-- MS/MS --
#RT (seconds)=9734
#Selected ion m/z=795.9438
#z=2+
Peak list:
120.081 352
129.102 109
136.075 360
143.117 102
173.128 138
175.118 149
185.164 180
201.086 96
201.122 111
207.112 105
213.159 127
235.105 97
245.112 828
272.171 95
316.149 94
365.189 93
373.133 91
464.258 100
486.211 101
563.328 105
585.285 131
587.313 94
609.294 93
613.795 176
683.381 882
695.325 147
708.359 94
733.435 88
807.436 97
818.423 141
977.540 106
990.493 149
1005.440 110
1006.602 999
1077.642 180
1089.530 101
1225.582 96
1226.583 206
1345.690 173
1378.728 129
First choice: VLGDEAPLIPVGASPR
Confidence: strong, 90%
Modified residues: none | Monoisotopic mass: 1589.8777 Da | Explained intensity: 39% | Backbone bonds with an ion: 6 of 15 | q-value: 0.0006 | Residues whose order the peaks leave open: V1-L2, G3-E5, P7-I9, P10-S14
Interpreted peaks:
175.118,y1
185.164,a2
213.159,b2
272.171,y2
373.133,internal GDEA
585.285,b6
683.381,y7
1006.602,y10
1077.642,y11
1378.728,y14

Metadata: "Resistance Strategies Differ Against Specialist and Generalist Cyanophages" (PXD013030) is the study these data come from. Sample conditions: organism: Synechococcus; treatment: cyanophage infection. The digestion used trypsin. Recorded with HCD fragmentation (instrument: Q Exactive).